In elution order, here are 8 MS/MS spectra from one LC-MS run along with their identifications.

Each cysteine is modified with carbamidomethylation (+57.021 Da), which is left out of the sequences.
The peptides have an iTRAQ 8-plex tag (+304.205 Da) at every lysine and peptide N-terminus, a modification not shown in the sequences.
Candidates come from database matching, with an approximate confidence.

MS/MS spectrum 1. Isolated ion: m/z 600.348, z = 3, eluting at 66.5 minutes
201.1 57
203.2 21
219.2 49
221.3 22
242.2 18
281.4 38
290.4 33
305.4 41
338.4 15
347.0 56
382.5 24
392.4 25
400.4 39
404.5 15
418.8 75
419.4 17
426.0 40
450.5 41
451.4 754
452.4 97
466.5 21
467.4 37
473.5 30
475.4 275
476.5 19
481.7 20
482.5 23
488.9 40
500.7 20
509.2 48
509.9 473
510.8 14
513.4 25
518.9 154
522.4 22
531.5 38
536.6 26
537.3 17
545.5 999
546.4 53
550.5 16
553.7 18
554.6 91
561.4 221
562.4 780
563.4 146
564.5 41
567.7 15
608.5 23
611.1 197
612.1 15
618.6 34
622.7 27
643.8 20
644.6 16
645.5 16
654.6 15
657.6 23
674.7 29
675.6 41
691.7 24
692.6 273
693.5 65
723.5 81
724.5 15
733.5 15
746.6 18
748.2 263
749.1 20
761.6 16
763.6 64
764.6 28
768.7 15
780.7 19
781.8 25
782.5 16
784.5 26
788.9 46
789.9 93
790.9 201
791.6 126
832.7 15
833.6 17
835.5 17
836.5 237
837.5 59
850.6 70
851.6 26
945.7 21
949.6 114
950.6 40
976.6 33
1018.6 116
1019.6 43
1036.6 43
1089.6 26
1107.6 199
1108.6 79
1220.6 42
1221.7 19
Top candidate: SSEDLLSALQK, very strong, 99%
Peak identities: {"b8-H2O++": 545.5, "y2-NH3+": 562.4, "y1+": 451.4, "b7-H2O++": 509.9, "b6++": 475.4, "y3+": 692.6, "b5+": 836.5, "y2-H2O+": 561.4, "b8+": 1107.6, "b9++": 611.1, "b7++": 518.9, "y2-NH3+ isotope": 563.4, "b7-H2O+": 1018.6, "b6+": 949.6, "y1+ isotope": 452.4, "b8++": 554.6, "b4+": 723.5, "b8+ isotope": 1108.6, "y5+": 850.6, "y3+ isotope": 693.5, "y4+": 763.6, "b5+ isotope": 837.5, "b7-H2O+ isotope": 1019.6, "b7+": 1036.6, "y5++": 426.0, "b6+ isotope": 950.6, "y4+ isotope": 764.6, "y5+ isotope": 851.6, "b1+": 392.4, "y6++": 482.5, "b3+": 608.5, "y6-H2O+": 945.7, "b4+ isotope": 724.5}

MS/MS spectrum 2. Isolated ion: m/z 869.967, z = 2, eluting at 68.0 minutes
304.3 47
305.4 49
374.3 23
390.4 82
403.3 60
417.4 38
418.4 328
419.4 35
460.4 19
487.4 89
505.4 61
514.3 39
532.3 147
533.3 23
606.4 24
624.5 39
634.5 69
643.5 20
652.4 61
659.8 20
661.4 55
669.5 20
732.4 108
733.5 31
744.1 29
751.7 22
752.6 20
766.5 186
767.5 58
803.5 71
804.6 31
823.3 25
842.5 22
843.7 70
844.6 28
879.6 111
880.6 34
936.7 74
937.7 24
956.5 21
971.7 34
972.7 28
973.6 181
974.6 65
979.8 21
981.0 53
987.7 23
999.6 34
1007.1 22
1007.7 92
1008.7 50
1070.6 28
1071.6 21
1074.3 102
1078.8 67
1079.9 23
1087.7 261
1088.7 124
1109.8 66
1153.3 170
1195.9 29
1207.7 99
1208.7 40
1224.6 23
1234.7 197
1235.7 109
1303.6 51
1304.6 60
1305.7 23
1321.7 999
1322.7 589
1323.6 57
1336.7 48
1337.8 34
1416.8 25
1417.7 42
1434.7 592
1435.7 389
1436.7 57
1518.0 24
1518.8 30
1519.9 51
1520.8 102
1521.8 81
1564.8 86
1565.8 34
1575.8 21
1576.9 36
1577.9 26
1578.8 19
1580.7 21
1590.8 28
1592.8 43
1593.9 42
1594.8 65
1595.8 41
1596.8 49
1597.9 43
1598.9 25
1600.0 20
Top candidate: ISFNLGAAEEVER, very strong, 99%
Source protein: Phosphatase and actin regulator 1 (Phactr1, P62024) | Location: 77-89
Peak identities: {"y12+": 1321.7, "y12+ isotope": 1322.7, "b1+": 418.4, "y10+": 1087.7, "y11+": 1234.7, "b4+": 766.5, "y9+": 973.6, "y4+": 532.3, "y10+ isotope": 1088.7, "b5+": 879.6, "y11+ isotope": 1235.7, "y6+": 732.4, "b9+": 1207.7, "b7+": 1007.7, "b2-H2O+": 487.4, "b12+": 1564.8, "a1+": 390.4, "b6+": 936.7, "y7+": 803.5, "b3-H2O+": 634.5, "b8+": 1078.8, "y9+ isotope": 974.6, "b2+": 505.4, "y12-NH3+": 1304.6, "y3+": 403.3, "b4+ isotope": 767.5, "y5+": 661.4, "y12-H2O+": 1303.6, "b7+ isotope": 1008.7, "b10+": 1336.7, "y2+": 304.3, "b9+ isotope": 1208.7, "a3+": 624.5, "y4-H2O+": 514.3, "b1+ isotope": 419.4, "b12+ isotope": 1565.8, "b5+ isotope": 880.6, "b10+ isotope": 1337.8, "y7+ isotope": 804.6, "y6+ isotope": 733.5, "y10-NH3+": 1070.6, "b6+ isotope": 937.7, "y4+ isotope": 533.3, "y12-NH3+ isotope": 1305.7, "b8+ isotope": 1079.9, "y8-H2O+": 842.5, "y9-NH3+": 956.5, "y10-NH3+ isotope": 1071.6, "y5-H2O+": 643.5}

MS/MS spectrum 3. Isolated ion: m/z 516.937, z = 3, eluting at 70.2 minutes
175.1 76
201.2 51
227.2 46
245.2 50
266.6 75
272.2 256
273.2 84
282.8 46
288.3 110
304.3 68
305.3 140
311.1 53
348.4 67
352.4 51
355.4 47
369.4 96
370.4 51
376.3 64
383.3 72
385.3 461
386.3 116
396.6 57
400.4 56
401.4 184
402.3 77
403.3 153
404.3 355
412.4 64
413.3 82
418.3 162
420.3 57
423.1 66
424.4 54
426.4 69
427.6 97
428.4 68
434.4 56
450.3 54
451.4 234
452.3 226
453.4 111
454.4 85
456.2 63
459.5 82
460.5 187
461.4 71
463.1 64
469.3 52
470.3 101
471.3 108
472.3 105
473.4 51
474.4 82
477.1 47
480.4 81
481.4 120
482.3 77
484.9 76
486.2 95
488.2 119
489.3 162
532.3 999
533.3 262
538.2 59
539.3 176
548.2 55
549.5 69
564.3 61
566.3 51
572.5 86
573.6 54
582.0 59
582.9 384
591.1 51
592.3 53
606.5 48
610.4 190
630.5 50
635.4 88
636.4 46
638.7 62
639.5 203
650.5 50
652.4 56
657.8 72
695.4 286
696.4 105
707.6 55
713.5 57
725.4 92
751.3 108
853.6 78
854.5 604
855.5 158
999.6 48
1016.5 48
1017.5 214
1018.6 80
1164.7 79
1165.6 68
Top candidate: FSADEYFIPR, very strong, 99%
Peak identities: {"y4+": 532.3, "b5+": 854.5, "y3+": 385.3, "b7++": 582.9, "y5+": 695.4, "y4+ isotope": 533.3, "y2+": 272.2, "b6+": 1017.5, "b8++": 639.5, "b3+": 610.4, "b2+": 539.3, "b5+ isotope": 855.5, "y3+ isotope": 386.3, "y5+ isotope": 696.4, "y7++": 470.3, "b5++": 427.6, "b4+": 725.4, "b6+ isotope": 1018.6, "b7+": 1164.7, "y1+": 175.1, "y9++": 549.5, "b7+ isotope": 1165.6, "y5++": 348.4, "a1+": 424.4}

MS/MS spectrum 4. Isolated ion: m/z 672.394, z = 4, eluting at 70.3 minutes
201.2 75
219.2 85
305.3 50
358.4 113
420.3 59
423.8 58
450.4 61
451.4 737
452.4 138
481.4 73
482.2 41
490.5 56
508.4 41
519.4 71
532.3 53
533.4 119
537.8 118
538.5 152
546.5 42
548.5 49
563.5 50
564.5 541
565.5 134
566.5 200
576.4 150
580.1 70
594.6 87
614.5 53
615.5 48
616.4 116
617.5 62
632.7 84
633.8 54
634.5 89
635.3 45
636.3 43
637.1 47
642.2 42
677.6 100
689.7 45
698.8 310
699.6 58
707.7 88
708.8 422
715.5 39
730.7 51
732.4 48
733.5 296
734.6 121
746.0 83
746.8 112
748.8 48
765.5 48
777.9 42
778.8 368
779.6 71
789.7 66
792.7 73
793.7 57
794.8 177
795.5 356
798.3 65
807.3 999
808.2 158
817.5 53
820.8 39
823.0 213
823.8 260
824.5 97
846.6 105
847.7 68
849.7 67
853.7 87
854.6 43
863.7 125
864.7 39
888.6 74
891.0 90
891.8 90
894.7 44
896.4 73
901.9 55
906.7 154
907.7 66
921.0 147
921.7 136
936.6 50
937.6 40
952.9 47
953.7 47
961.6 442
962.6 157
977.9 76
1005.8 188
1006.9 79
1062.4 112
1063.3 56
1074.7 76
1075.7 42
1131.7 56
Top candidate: DITVLDLGCGKGGDLLK, very strong, 99%
Source protein: mRNA cap guanine-N(7) methyltransferase (Rnmt, Q5U2U7) | Location: 183-199
Peak identities: {"y10++": 807.3, "y1+": 451.4, "y2+": 564.5, "b6+": 961.6, "y9++": 778.8, "y8++": 698.8, "b4+": 733.5, "b8++": 566.5, "b14++": 1005.8, "b6+ isotope": 962.6, "y6+": 906.7, "y11+++": 576.4, "y1+ isotope": 452.4, "y2+ isotope": 565.5, "y11++": 863.7, "b4+ isotope": 734.6, "b2+": 533.4, "b3-H2O+": 616.4, "b15++": 1062.4, "b5+": 846.6, "y3+": 677.6, "b11++": 891.0, "b3+": 634.5, "b7+": 1074.7, "y6-H2O+": 888.6, "y4+": 792.7, "b5+ isotope": 847.7, "y5+": 849.7, "y6+ isotope": 907.7, "b3-H2O+ isotope": 617.5, "b1+": 420.3, "b8+": 1131.7, "b7+ isotope": 1075.7, "y2-H2O+": 546.5, "b4-H2O+": 715.5}

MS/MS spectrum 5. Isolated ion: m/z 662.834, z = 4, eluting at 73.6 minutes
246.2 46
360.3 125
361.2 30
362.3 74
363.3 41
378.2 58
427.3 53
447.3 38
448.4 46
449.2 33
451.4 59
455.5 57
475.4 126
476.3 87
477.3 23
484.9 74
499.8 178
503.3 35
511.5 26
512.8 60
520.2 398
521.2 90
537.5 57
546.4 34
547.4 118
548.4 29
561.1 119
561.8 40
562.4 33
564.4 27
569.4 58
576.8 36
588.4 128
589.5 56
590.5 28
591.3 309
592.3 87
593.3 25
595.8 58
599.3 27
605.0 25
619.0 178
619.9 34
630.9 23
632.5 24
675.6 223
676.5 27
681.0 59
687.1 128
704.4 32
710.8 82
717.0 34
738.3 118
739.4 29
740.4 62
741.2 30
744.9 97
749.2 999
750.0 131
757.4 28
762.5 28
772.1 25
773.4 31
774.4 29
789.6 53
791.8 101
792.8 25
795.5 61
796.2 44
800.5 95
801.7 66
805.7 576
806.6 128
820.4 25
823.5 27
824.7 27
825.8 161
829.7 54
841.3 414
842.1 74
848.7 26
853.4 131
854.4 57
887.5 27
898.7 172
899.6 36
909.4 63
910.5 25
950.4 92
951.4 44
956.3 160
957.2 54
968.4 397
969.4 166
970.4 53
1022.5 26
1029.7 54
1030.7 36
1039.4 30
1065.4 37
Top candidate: LGIPDSHIVLM[Oxidation]LADDM[Oxidation]ACNAR, very strong, 99%
Peak identities: {"b11++": 749.2, "b12++": 805.7, "b13++": 841.3, "y4+": 520.2, "y8+": 968.4, "y5+": 591.3, "b10++": 675.6, "b9++": 619.0, "b14++": 898.7, "y8+ isotope": 969.4, "b15++": 956.3, "y7+": 853.4, "b3+": 588.4, "b2+": 475.4, "y3+": 360.3, "y6+": 738.3, "b5+": 800.5, "y8-H2O+": 950.4, "y4+ isotope": 521.2, "y5+ isotope": 592.3, "y7+ isotope": 854.4, "b3+ isotope": 589.5, "y2+": 246.2, "a2+": 447.3, "y3+ isotope": 361.2, "y9+": 1039.4, "y6+ isotope": 739.4, "b6+": 887.5}

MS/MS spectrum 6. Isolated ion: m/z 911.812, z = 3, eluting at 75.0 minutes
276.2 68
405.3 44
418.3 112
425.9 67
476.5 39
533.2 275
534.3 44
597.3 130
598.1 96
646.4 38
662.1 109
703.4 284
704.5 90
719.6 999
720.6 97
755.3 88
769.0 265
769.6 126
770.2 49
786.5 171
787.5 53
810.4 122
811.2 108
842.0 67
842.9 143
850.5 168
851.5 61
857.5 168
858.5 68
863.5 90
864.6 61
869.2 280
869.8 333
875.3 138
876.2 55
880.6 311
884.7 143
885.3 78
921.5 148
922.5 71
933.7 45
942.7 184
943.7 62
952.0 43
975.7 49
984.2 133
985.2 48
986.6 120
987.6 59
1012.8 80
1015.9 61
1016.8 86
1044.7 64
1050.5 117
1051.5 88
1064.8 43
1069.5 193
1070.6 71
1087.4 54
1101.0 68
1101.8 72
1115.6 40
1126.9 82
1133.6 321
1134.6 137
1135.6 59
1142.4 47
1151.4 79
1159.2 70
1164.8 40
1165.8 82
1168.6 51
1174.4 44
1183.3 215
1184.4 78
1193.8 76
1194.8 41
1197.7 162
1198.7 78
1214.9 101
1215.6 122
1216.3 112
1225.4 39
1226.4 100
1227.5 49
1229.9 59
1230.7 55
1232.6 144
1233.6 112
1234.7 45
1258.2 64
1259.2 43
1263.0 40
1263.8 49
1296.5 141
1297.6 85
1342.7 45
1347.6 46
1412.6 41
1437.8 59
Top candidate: LKTLEEDVM[Oxidation]EAM[Oxidation]GIQETR, very strong, 99%
Source protein: Large ribosomal subunit protein uL24m (Mrpl24, Q66H47) | Location: 191-208
Peak identities: {"b7++": 719.6, "y6+": 703.4, "y4+": 533.2, "b8++": 769.0, "b11++ or y16++": 942.7, "y7+ or b2+": 850.5, "y10+": 1197.7, "y8+": 921.5, "b9++": 842.9, "y11+": 1296.5, "b5++": 597.3, "y9+": 1050.5, "b1+": 418.3, "b6++": 662.1, "y6+ isotope": 704.5, "y9+ isotope": 1051.5, "y11+ isotope": 1297.6, "y10+ isotope": 1198.7, "b5+": 1193.8, "y8+ isotope": 922.5, "y2+": 276.2, "b13++": 1044.7, "b7+": 1437.8, "b16++": 1229.9, "y3+": 405.3, "y4+ isotope": 534.3, "b4+": 1064.8, "b5+ isotope": 1194.8, "y5+": 646.4}

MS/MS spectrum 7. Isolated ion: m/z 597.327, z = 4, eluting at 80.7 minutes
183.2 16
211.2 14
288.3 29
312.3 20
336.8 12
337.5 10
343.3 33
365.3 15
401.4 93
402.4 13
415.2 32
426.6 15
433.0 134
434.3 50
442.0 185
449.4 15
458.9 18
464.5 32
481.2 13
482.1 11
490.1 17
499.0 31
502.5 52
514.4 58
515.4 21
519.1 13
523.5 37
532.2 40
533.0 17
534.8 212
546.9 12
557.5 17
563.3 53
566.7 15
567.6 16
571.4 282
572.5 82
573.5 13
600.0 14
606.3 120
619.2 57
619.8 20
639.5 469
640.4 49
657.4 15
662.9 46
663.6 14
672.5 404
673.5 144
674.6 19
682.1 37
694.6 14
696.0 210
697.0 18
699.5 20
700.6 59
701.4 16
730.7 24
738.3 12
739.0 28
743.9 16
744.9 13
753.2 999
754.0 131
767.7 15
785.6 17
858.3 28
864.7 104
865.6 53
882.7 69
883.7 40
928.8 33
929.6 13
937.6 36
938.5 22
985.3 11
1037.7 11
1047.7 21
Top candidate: EEHESFVDINPLTGIILR, very strong, 99%
Source protein: Lysosome membrane protein 2 (Scarb2, P27615) | Location: 361-378
Peak identities: {"b10++": 753.2, "b8++": 639.5, "y6+": 672.5, "y5+": 571.4, "b9++": 696.0, "y8++": 442.0, "y6+ isotope": 673.5, "y8-H2O+": 864.7, "y3+": 401.4, "y5+ isotope": 572.5, "y8+": 882.7, "y4+": 514.4, "b2+": 563.3, "b1+": 434.3, "y8+ isotope": 883.7, "b4++": 415.2, "y9++": 499.0, "y2+": 288.3, "y4+ isotope": 515.4, "y3+ isotope": 402.4}

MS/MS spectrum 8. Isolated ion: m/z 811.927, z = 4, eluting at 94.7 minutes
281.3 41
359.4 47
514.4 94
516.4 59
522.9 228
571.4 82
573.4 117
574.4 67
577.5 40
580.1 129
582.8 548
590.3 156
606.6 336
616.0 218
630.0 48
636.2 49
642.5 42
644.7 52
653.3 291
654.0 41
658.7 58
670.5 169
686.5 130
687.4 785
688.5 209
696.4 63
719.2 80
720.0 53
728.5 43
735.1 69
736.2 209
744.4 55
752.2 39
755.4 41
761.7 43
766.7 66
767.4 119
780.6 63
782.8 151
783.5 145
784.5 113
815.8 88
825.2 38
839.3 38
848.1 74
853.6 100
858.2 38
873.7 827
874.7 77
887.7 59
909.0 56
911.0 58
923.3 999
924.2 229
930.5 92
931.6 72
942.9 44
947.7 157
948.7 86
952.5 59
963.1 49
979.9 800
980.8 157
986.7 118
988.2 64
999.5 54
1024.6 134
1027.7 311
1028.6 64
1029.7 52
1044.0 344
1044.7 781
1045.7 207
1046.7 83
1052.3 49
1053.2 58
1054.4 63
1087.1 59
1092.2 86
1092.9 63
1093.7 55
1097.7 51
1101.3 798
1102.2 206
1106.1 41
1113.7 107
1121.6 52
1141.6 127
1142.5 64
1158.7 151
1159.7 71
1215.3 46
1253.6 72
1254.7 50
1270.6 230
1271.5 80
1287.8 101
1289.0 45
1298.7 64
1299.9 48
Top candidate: LGDPAEYAHLVQM[Oxidation]VIENPFLNGEVIR, very strong, 99%
Source protein: 3-hydroxyacyl-CoA dehydrogenase type-2 (Hsd17b10, O70351) | Location: 227-252
Peak identities: {"b14++": 923.3, "b13++": 873.7, "b15++": 979.9, "b17++": 1101.3, "y6+ or b4+": 687.4, "y9+": 1044.7, "b16++": 1044.0, "y9++": 522.9, "b11++": 736.2, "y9+ isotope": 1045.7, "y8+": 947.7, "b3+": 590.3, "y10+": 1158.7, "b10++": 686.5, "y10++": 580.1, "y10-NH3+": 1141.6, "y5+": 573.4, "y11+": 1287.8, "y22+++": 853.6, "y8-NH3+": 930.5, "b17-H2O++": 1092.2, "y8+ isotope": 948.7, "y10+ isotope": 1159.7, "y10-NH3+ isotope": 1142.5, "b6+": 887.7, "y4+": 516.4, "a8+": 1093.7, "b8+": 1121.6}

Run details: The sample was obtained from Rattus rattus. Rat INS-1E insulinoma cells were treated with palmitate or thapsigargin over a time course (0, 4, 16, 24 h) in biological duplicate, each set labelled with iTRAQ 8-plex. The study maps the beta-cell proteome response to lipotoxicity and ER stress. Sample details: material: INS-1E insulinoma cells; strain: INS-1E. Proteolytic enzyme: trypsin. Spectra were acquired by CID fragmentation; the instrument was LTQ Orbitrap Velos. Fragment tolerance: 0.5 m/z.